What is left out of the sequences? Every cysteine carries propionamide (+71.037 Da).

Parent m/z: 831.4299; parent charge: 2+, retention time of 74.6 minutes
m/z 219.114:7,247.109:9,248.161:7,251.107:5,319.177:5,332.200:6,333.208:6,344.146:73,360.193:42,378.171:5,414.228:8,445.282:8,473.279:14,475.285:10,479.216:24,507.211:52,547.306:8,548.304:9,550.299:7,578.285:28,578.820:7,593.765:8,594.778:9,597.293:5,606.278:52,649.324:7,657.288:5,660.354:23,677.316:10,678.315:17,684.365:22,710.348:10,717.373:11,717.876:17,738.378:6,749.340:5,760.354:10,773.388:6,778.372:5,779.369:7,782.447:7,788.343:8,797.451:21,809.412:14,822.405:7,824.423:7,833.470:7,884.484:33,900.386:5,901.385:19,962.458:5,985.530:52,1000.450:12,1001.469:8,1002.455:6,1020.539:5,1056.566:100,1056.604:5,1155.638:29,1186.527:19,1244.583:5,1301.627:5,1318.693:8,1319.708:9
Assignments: 1056.566 = y10; 344.146 = b3; 606.278 = b5; 507.211 = b4; 985.530 = y9; 884.484 = y8; 1155.638 = y11; 578.285 = a5; 479.216 = a4; 684.365 = y6; 797.451 = y7; 717.876 = y13^2+i; 717.373 = y13^2; 760.354 = b7-H2O; 677.316 = b6; 1319.708 = y12+i; 547.306 = y5; 1318.693 = y12; 248.161 = y2; 822.405 = prec-H2O^2; 649.324 = a6; 1244.583 = b11; 778.372 = b7
Proposed peptides: {"N[Deamidated]LDYVATSIHEAVTK": "very strong"}
Modified residues: deamidation on N1; Molecular formula: C73H116N18O26; Error: +8.7 ppm; Bonds covered: 11 of 14; Protein match: Aspartate aminotransferase, cytoplasmic (GOT1, P17174); Location: 397-411; Organism: Homo sapiens

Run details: Taxonomy: Homo sapiens. Sample details: material: cerebral cortex; clinical group: chronic traumatic encephalopathy; extract: sarkosyl-insoluble fraction. The protein sample was treated with trypsin for digestion. The instrument was timsTOF Pro.